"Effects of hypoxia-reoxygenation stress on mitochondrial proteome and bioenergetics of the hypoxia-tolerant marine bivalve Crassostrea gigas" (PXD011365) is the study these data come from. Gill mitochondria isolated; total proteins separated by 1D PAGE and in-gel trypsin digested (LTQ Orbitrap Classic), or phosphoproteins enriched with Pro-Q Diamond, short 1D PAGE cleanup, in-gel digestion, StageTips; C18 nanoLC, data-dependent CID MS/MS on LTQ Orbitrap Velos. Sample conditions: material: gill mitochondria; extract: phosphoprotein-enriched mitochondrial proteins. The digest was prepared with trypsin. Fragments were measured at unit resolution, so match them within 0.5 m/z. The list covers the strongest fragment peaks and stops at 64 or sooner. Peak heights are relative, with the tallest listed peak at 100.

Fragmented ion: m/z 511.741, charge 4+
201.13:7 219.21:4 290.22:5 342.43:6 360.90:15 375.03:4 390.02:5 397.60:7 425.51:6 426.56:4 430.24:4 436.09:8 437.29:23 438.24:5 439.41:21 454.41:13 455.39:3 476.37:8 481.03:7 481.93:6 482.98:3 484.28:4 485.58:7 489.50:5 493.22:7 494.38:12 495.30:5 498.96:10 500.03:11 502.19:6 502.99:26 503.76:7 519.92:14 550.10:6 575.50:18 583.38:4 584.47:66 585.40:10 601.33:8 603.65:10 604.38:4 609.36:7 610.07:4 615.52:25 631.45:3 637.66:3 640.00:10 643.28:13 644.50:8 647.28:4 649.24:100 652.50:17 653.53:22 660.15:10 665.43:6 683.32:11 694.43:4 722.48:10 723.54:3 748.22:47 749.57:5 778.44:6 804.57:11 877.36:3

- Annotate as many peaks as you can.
  201.13 b2+, 290.22 y2+, 437.29 y3+, 438.24 y3+ 13C, 439.41 b7++, 454.41 y7++, 498.96 b12+++, 519.92 y8++, 575.50 y9-H2O++, 583.38 b5-H2O+, 584.47 y9++, 601.33 b5+, 615.52 y14+++, 640.00 y10-H2O++, 647.28 y5-H2O+, 649.24 y10++ or y15+++, 665.43 y5+, 722.48 y11++, 748.22 b6+ or b12++, 804.57 b13++, 877.36 b7+

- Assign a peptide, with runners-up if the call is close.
  VTREDFEEMNKDLFDR
Conf.: firm, 99%

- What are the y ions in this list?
  y2, y3, y5, y7, y8, y9, y11 and y14.

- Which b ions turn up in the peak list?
  b2, b5, b7, b12 and b13.

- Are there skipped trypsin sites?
  Yes, 2: after R3 and K11.

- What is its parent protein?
  Hypoxia up-regulated protein 1 (CGI_10027129, K1QBF7), residues 348 to 363 (other genes whose proteins hold it: 1).